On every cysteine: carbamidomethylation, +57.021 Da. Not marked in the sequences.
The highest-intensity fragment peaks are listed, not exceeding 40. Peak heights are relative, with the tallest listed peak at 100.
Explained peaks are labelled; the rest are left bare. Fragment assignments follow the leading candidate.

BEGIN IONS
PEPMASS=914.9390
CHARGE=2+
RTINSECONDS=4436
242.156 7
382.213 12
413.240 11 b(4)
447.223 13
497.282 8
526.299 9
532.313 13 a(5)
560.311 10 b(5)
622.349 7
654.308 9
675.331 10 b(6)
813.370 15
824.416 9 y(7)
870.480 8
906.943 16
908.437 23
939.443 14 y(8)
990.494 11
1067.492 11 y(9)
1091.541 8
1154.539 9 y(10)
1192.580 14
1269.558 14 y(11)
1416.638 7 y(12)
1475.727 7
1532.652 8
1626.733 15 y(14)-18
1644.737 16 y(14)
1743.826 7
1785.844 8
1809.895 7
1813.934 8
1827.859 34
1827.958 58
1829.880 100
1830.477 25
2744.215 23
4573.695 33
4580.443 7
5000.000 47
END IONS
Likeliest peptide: ALIDFDSQDSNELSFK (very likely, 90%)
Explained intensity: 21%
Neutral mass: 1827.863 Da
Stretches of unproven order: A1-L2, I3-D4, S10-K16

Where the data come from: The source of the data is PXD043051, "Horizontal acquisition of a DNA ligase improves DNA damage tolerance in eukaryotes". The sample comes from Adineta vaga. Bdelloid rotifer Adineta vaga was exposed to X-ray radiation and its soluble proteome was compared with non-irradiated animals at several times after irradiation. The aim was to find proteins induced by ionizing radiation, such as a horizontally acquired DNA ligase. Conditions of this sample: material: whole animal soluble protein extract. Protease for the digest: trypsin. Instrument = timsTOF Pro.